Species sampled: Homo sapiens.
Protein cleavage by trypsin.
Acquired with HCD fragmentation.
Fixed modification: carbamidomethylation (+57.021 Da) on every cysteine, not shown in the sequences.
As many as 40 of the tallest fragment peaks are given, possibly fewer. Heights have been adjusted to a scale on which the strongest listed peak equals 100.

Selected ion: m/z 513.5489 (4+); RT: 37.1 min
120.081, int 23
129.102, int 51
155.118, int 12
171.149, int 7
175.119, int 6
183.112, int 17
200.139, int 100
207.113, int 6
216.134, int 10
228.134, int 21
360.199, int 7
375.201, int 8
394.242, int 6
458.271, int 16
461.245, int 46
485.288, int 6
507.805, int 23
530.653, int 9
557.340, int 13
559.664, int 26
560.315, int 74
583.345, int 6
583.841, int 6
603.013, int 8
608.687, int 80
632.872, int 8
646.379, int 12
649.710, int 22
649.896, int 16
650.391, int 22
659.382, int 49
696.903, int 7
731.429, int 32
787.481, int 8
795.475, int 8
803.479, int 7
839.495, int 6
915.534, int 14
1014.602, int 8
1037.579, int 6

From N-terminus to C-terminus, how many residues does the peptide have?
Residue count: 19.

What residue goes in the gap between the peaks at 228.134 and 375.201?
The interval measures 147.067 and matches phenylalanine (F), residue mass 147.068.

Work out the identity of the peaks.
120.081 (Imm-F); 175.119 (y1); 200.139 (a2); 216.134 (internal-SK); 228.134 (b2); 360.199 (y3); 375.201 (b3); 394.242 (y7²⁺); 458.271 (y9²⁺); 461.245 (y4); 507.805 (y10²⁺); 530.653 (y15³⁺); 557.340 (y11²⁺); 559.664 (y16³⁺); 560.315 (y5); 608.687 (y17³⁺); 646.379 (y18³⁺); 649.896 (y13²⁺); 659.382 (y6); 696.903 (b13²⁺); 731.429 (y14²⁺); 787.481 (y7); 795.475 (y15²⁺); 915.534 (y9); 1014.602 (y10); 1037.579 (b9)

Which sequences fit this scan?
NLFSKYGKVVGAKVVTNAR
Confidence: 99%
Other contenders: -